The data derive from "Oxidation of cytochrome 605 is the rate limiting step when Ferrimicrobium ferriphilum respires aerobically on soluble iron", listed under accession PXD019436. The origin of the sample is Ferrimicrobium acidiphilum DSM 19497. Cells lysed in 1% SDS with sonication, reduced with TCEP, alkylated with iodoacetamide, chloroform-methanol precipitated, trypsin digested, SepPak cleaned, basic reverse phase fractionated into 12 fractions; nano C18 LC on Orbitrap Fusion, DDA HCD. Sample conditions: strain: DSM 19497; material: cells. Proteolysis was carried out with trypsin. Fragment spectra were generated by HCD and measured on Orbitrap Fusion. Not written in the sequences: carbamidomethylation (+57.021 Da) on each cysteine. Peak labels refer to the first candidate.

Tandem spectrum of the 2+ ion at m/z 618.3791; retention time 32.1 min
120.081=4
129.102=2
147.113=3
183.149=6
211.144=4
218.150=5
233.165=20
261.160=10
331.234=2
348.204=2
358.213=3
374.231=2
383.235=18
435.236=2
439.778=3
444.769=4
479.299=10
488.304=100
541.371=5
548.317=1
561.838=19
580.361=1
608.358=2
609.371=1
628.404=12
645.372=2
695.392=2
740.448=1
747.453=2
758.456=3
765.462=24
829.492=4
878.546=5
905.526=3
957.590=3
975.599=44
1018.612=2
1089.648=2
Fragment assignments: y1 +K 147.113, y2 +A 218.150, y3 +I 331.234, y5 +PI 541.371, y6 +S 628.404, y7 +H 765.462, y7++ 383.235, y8 +I 878.546, y8++ 439.778, y9 +P 975.599, y9++ 488.304, y10++ +F 561.838, b2 +IF 261.160, b3 +P 358.213, b5 +IH 608.358, b6 +S 695.392, b8 +PI 905.526, b9 +I 1018.612, b10 +A 1089.648, y1-H2O 129.102, y7-H2O 747.453, y7-H2O++ 374.231, y9-H2O 957.590, y9-H2O++ 479.299, a2 233.165, a5 580.361, parent-H2O++ 609.371, internal-PI-CO 183.149, internal-PI 211.144, internal-PIH 348.204, internal-PIHS 435.236, internal-PIHSPI 645.372, imm(F) 120.081
Leading candidate: IFPIHSPIIAK - confident, 99%
Elemental formula: C61H98N14O13; Calculated mass: 1234.7438 Da; Precursor mass error: -0.1 ppm; Bond coverage: 9 of 10; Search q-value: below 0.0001; Protein match: Large ribosomal subunit protein bL19 (rplS, A0A0D8FVM7); Protein positions: 72-82; Order taken from the database: P7-I8